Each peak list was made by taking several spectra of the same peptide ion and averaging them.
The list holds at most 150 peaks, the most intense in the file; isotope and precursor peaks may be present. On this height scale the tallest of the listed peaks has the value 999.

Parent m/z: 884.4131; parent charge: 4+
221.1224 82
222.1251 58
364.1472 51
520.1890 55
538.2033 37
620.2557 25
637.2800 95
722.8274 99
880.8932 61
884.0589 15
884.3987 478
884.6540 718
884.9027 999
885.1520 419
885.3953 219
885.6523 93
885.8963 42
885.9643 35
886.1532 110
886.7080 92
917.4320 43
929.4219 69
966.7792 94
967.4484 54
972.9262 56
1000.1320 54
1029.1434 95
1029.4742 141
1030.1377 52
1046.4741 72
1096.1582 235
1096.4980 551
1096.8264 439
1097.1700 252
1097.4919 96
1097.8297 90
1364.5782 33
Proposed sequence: TFDSSVLESHQNVFLEVHTPWC[Carbamidomethyl]VDC[Carbamidomethyl]EAISK, 60% or something unlisted, 40%
Labelled peaks: [(221.1224, "a2"), (364.1472, "b3"), (520.1890, "b5-H2O"), (538.2033, "b5"), (637.2800, "b6"), (722.8274, "b13++"), (884.3987, "prec++++"), (884.6540, "prec++++ isotope"), (884.9027, "prec++++ 2nd isotope"), (885.1520, "prec++++ 3rd isotope"), (917.4320, "b16++"), (966.7792, "y24+++"), (1096.1582, "y28+++"), (1096.4980, "y28+++ isotope"), (1096.8264, "y28+++ 2nd isotope"), (1097.1700, "y28+++ 3rd isotope"), (1364.5782, "y11")]

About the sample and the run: Source species: Zea mays. Fragmentation used: CID.